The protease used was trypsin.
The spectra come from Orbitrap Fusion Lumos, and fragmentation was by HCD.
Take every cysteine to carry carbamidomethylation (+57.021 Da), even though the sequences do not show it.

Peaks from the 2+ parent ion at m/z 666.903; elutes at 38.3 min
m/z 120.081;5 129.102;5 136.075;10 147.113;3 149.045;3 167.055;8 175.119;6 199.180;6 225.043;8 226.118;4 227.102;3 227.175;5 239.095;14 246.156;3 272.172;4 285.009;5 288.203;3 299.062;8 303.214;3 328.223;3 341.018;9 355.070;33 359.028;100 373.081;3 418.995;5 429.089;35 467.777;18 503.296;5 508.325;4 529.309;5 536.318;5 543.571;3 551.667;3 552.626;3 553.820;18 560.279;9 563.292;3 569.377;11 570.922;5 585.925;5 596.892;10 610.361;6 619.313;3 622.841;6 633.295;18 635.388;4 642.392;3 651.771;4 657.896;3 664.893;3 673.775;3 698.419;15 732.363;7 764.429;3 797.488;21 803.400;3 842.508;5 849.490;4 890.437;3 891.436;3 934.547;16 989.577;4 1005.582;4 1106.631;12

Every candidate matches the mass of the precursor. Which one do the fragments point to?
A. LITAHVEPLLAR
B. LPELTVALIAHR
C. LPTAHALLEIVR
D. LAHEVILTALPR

A - LITAHVEPLLAR. b and y ions that find a matching peak: 17 for A, 2 for B, 2 for C and 3 for D.

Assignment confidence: confident, 99%
Fragment ions:
175.119: y1 +R
246.156: y2 +A
569.377: y5 +PLL
698.419: y6 +E
797.488: y7 +V
934.547: y8 +H
467.777: y8^2
1005.582: y9 +A
503.296: y9^2
1106.631: y10 +T
553.820: y10^2
610.361: y11^2 +I
227.175: b2 +LI
328.223: b3 +T
536.318: b5 +AH
635.388: b6 +V
764.429: b7 +E
199.180: a2
508.325: a5
657.896: precursor-H2O^2